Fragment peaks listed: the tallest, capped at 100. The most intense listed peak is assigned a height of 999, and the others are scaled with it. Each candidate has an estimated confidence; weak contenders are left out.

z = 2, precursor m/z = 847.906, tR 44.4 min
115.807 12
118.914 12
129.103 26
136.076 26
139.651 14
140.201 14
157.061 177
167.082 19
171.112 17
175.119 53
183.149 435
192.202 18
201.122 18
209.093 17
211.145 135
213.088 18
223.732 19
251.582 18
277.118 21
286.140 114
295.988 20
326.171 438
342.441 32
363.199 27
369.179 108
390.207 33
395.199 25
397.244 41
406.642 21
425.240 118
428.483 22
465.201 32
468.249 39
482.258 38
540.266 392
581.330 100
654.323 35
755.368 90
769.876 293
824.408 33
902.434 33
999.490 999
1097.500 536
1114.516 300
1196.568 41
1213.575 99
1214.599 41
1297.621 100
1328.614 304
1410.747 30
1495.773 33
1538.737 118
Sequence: [Acetyl]-NPIDVDPFTYQSTR
Reliability: 99%
Monoisotopic mass: 1693.7948 Da
Explained intensity: 82%
Backbone bonds with an ion: 10 of 13
Protein match: Oxidative stress-induced growth inhibitor 1 (OSGIN1, Q9UJX0)
Organism: Homo sapiens
Precursor neutral mass: 1693.797 Da
What each peak is:
- 136.076: immonium Y
- 157.061: b1
- 175.119: y1
- 183.149: int. PI-CO
- 211.145: int. PI
- 213.088: int. DP
- 326.171: int. PID
- 363.199: y3
- 425.240: int. PIDV
- 465.201: b4-NH3
- 540.266: int. PIDVD
- 654.323: y5
- 755.368: y6
- 769.876: y13²⁺
- 902.434: y7
- 999.490: y8
- 1097.500: y9-NH3
- 1114.516: y9
- 1196.568: y10-NH3
- 1213.575: y10
- 1328.614: y11
- 1538.737: y13

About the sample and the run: The sample material stems from Homo sapiens. The proteins underwent trypsin digestion. Fragmentation type: HCD.